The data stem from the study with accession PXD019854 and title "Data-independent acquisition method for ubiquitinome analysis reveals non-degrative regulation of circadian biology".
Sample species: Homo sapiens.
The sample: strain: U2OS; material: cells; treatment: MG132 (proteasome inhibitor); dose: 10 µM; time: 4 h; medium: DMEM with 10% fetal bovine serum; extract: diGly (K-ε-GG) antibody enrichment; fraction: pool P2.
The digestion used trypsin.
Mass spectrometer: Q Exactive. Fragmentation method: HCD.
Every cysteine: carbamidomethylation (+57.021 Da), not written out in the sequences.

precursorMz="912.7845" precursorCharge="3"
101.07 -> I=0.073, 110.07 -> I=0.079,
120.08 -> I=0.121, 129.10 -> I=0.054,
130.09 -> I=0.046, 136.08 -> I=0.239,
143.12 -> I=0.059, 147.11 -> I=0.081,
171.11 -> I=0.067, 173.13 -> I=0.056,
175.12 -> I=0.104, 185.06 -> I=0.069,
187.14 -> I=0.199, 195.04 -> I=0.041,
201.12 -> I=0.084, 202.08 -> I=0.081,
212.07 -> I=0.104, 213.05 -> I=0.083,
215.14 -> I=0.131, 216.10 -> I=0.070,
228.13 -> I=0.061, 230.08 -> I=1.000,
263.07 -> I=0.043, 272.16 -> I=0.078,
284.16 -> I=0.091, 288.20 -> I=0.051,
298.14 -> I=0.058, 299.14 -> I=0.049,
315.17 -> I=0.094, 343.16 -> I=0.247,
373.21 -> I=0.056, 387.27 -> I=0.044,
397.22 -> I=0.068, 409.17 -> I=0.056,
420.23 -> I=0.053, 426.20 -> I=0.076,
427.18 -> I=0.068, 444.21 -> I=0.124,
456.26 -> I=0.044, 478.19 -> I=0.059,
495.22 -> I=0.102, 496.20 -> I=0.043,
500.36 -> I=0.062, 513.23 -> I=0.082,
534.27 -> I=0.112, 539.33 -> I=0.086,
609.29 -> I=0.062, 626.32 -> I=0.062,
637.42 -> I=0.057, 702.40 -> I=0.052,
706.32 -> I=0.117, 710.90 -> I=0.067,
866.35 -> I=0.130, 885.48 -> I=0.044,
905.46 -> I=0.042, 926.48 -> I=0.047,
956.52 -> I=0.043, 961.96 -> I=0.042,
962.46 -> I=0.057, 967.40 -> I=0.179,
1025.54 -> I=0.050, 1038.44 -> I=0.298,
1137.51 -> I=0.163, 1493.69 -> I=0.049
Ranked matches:
#1 DNLTSIAVSQTLNK[+114.0429]VATCGDNCIK (confidence 0.99)
Elemental formula: C111H190N34O42S2; Theoretical neutral mass: 2735.3218 Da; Mass error: +3.6 ppm; Species: Homo sapiens; Neutral mass: 2735.332 Da; Order not fixed by the main ion series: D1-N2, S5-V8, S9-L12, N13-K14, G19-D20, C22-I23
Annotation: 101.07 imm. Q, 129.10 y1-H2O, 130.09 y1-NH3, 143.12 internal AV-CO, 147.11 y1, 171.11 internal AV, 173.13 internal SI-CO, 187.14 internal LT-CO, 201.12 internal SI, 202.08 a2, 212.07 b2-H2O, 213.05 b2-NH3, 215.14 internal LT, 216.10 internal SQ, 228.13 internal NL, 230.08 b2, 272.16 internal SIA, 315.17 a3, 343.16 b3, 373.21 internal TSIA, 420.23 y3, 426.20 b4-H2O, 427.18 b4-NH3, 444.21 b4, 456.26 internal NK[+114.0429]V, 513.23 b5-H2O, 534.27 y4, 626.32 b6-H2O, 706.32 y6, 866.35 y7, 885.48 b16 2+, 961.96 y16 2+, 962.46 y16 2+ 13C, 967.40 y8, 1038.44 y9, 1137.51 y10, 1493.69 y12